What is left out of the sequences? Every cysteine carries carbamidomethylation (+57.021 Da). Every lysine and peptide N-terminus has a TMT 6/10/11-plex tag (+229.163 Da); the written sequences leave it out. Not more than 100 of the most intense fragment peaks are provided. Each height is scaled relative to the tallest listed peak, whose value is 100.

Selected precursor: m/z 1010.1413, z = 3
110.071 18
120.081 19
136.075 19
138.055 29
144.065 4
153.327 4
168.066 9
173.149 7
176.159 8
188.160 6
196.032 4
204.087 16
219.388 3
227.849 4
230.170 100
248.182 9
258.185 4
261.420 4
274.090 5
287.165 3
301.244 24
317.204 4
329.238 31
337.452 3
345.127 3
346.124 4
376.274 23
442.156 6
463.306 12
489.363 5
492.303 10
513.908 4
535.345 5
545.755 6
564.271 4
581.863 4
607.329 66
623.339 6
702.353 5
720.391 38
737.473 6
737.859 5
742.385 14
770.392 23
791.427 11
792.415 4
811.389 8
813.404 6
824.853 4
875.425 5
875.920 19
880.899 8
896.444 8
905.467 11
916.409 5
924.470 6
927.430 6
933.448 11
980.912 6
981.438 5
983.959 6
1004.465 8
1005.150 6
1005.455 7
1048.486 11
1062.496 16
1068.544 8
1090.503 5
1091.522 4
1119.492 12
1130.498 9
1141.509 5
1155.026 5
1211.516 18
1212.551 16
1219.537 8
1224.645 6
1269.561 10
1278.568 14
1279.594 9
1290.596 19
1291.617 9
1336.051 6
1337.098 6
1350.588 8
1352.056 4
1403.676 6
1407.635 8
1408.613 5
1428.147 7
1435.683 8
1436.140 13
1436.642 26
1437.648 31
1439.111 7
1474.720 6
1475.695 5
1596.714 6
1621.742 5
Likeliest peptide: VYDYYETDEFAIAEYNAPCSK with a sodium ion in place of a proton (+21.982 Da) (unlocalised), probable
Protein: Alpha-2-macroglobulin (A2M, P01023); Protein positions: 1449-1469; Measured neutral mass: 3027.402 Da
Peak identities:
120.081 imm. F
136.075 imm. Y
230.170 whole tag
301.244 a1
329.238 b1
346.124 int ETD
376.274 y1
463.306 y2
492.303 b2
607.329 b3
623.339 y3
702.353 y10++
720.391 y4
737.859 y11++
770.392 b4
791.427 y5
811.389 y12++
875.920 y13++
905.467 y6
933.448 b5
983.959 y15++
1004.465 parent-NH3+++
1048.486 y16++
1062.496 b6
1068.544 y7
1211.516 y18++
1219.537 y8
1278.568 b8
1290.596 y9
1350.588 y20++
1403.676 y10
1407.635 b9
1474.720 y11

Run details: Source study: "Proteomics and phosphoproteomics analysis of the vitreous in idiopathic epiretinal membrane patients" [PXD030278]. In terms of species, the sample is from Homo sapiens. The study characterizes the vitreous proteome and phosphoproteome of patients with idiopathic epiretinal membrane, compared with patients with idiopathic macular hole as controls, to find fibrosis-related biomarkers and therapeutic targets. Samples were TMT-labelled and pooled, with parallel reaction monitoring used for verification. The sample: material: vitreous humor. enzyme=trypsin. Instrument = Orbitrap Exploris 480; fragmentation = HCD.